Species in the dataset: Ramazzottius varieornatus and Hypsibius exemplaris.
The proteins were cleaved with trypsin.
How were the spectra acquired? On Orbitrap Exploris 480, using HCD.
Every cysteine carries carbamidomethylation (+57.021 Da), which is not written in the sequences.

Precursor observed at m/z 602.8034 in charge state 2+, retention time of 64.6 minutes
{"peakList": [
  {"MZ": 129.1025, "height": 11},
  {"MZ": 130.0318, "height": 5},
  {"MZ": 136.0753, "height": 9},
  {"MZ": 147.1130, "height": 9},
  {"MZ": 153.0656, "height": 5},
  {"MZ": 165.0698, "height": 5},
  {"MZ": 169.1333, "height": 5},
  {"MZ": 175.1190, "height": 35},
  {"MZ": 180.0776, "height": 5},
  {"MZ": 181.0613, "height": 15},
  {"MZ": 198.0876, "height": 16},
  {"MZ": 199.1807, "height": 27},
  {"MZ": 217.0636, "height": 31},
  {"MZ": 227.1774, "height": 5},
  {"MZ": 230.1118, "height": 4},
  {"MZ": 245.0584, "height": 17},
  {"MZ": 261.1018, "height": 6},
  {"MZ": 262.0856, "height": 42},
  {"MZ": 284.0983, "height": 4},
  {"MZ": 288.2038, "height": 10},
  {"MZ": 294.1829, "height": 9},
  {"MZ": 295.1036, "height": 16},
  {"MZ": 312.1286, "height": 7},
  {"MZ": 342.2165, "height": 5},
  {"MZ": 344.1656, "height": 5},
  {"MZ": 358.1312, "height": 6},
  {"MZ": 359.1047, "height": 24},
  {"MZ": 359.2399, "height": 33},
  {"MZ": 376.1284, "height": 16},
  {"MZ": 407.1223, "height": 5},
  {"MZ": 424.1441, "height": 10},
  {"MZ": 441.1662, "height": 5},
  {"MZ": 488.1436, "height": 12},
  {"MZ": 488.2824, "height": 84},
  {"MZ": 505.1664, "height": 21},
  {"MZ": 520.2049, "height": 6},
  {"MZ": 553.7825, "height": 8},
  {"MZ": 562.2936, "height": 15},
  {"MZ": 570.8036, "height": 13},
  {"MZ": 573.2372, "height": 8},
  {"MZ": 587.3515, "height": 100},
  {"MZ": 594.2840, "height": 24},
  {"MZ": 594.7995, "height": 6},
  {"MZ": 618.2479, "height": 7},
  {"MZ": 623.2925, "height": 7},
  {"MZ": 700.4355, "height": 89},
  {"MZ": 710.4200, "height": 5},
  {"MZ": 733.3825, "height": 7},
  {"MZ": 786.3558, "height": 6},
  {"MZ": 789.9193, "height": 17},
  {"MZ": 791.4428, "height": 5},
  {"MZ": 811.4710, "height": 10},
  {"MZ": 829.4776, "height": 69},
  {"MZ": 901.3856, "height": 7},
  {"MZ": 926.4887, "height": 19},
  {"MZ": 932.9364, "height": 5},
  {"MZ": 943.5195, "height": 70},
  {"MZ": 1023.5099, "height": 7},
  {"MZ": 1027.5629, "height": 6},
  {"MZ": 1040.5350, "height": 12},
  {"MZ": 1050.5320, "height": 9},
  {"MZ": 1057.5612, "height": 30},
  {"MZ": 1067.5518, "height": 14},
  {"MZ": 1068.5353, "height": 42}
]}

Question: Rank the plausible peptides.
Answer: M(ox)NNELVEALR (prob. 99%)

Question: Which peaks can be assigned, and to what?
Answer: 175.1190 -> y1, 198.0876 -> b2-CH4SO, 245.0584 -> b2-NH3, 262.0856 -> b2, 288.2038 -> y2, 294.1829 -> y5 2+, 312.1286 -> b3-CH4SO, 342.2165 -> y3-NH3, 359.1047 -> b3-NH3, 359.2399 -> y3, 376.1284 -> b3, 488.1436 -> b4-NH3, 488.2824 -> y4, 505.1664 -> b4, 570.8036 -> p-CH4SO 2+, 587.3515 -> y5, 594.2840 -> p-NH3 2+, 700.4355 -> y6, 811.4710 -> y7-H2O, 829.4776 -> y7, 926.4887 -> y8-NH3, 943.5195 -> y8, 1040.5350 -> y9-NH3, 1057.5612 -> y9

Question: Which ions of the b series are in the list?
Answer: b2, b3 and b4.